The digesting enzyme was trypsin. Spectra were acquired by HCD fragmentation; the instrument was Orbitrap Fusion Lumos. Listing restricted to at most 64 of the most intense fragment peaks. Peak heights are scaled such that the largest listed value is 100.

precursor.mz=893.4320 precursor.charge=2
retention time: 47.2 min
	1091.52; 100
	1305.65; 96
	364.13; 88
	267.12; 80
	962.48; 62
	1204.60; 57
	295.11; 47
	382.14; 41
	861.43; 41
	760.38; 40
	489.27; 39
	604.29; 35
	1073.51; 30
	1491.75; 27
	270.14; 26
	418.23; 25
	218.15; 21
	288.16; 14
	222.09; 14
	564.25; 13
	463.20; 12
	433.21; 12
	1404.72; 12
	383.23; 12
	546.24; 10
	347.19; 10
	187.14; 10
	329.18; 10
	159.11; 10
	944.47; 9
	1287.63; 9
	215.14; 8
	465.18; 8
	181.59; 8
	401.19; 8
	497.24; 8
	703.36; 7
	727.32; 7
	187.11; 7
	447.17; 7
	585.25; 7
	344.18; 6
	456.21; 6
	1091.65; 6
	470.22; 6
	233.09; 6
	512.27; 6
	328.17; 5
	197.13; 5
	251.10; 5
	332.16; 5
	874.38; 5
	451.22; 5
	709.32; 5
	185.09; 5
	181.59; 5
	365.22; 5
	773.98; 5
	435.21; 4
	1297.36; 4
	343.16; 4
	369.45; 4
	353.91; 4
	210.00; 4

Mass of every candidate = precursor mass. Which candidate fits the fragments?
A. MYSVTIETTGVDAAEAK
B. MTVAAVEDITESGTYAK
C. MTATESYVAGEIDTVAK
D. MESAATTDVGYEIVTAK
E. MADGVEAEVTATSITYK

Best fit: A
Matches (b and y ions) = 16 for A, 3 for B, 2 for C, 1 for D and 0 for E.

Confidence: 99%
Labelled peaks: 159.11 is internal SV-CO, 187.11 is internal SV, 187.14 is internal TI-CO, 197.13 is internal TI-H2O, 215.14 is internal TI, 218.15 is y2, 233.09 is internal YS-H2O, 251.10 is internal YS, 267.12 is a2, 270.14 is internal SVT-H2O, 288.16 is internal SVT, 295.11 is b2, 329.18 is y3-H2O, 343.16 is internal GVDA, 344.18 is internal TIE, 347.19 is y3, 364.13 is b3-H2O, 382.14 is b3, 418.23 is y4, 451.22 is internal YSVT, 463.20 is b4-H2O, 489.27 is y5, 564.25 is b5-H2O, 604.29 is y6, 703.36 is y7, 760.38 is y8, 861.43 is y9, 944.47 is y10-H2O, 962.48 is y10, 1073.51 is y11-H2O, 1091.52 is y11, 1204.60 is y12, 1287.63 is y13-H2O, 1305.65 is y13, 1404.72 is y14, 1491.75 is y15